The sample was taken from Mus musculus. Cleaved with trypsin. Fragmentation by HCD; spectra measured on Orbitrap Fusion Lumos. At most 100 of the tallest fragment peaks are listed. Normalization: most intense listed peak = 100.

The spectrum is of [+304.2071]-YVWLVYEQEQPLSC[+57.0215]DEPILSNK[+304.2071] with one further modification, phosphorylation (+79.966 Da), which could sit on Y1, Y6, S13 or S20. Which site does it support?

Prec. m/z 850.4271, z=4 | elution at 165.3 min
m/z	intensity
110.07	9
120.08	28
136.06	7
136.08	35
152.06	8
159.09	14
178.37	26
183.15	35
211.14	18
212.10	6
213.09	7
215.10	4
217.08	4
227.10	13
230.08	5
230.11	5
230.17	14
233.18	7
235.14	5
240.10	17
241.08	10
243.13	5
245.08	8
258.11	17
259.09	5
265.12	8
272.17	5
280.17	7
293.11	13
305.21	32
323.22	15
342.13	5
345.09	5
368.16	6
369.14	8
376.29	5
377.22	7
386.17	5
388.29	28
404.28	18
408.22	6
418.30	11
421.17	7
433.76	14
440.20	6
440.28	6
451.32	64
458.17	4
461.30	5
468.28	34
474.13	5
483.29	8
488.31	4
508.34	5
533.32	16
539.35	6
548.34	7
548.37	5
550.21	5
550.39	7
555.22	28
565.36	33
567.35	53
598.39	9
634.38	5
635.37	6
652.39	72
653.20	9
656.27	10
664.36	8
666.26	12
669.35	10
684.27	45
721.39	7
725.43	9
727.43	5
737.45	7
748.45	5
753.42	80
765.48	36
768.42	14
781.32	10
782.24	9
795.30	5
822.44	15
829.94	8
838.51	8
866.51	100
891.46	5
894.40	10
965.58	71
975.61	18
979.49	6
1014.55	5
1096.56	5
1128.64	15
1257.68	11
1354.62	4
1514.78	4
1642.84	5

Site assignment: S13 ([+304.2071]-YVWLVYEQEQPLS[+79.9663]C[+57.0215]DEPILSNK[+304.2071]). Judged by b6 at 1128.64, b7 at 1257.68 and b10 at 1642.84, the fit is to S13 and not to Y6. Putting the modification on S13 matches y3 at 652.39, y4 at 765.48 and y6 at 975.61; putting it on S20 does not. Localization to S13 is in line with b3 at 753.42, b4 at 866.51 and b5 at 965.58; localization to Y1 is not.

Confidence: confident, 99%
Fragment matches: 136.08 [immonium Y], 159.09 [immonium W], 183.15 [internal PL-CO], 211.14 [internal PL], 217.08 [internal DE-CO], 227.10 [internal EP], 230.11 [internal EQ-CO], 240.10 [internal EQ-H2O], 245.08 [internal DE], 258.11 [internal EQ], 265.12 [internal YE-CO], 293.11 [internal YE], 305.21 [whole tag], 342.13 [internal DEP], 368.16 [internal QEQ-H2O], 386.17 [internal QEQ], 421.17 [internal YEQ], 440.28 [a1], 451.32 [y1], 468.28 [b1], 488.31 [y6²⁺], 539.35 [a2], 548.34 [y2-NH3], 550.21 [internal YEQE], 565.36 [y2], 567.35 [b2], 634.38 [y3-H2O], 635.37 [y3-NH3], 652.39 [y3], 653.20 [internal PLS[+79.9663]C[+57.0215]D], 725.43 [a3], 748.45 [y4-NH3], 753.42 [b3], 765.48 [y4], 782.24 [internal PLS[+79.9663]C[+57.0215]DE], 829.94 [y12-H3PO4²⁺], 838.51 [a4], 866.51 [b4], 965.58 [b5], 975.61 [y6], 1128.64 [b6], 1257.68 [b7], 1514.78 [b9], 1642.84 [b10]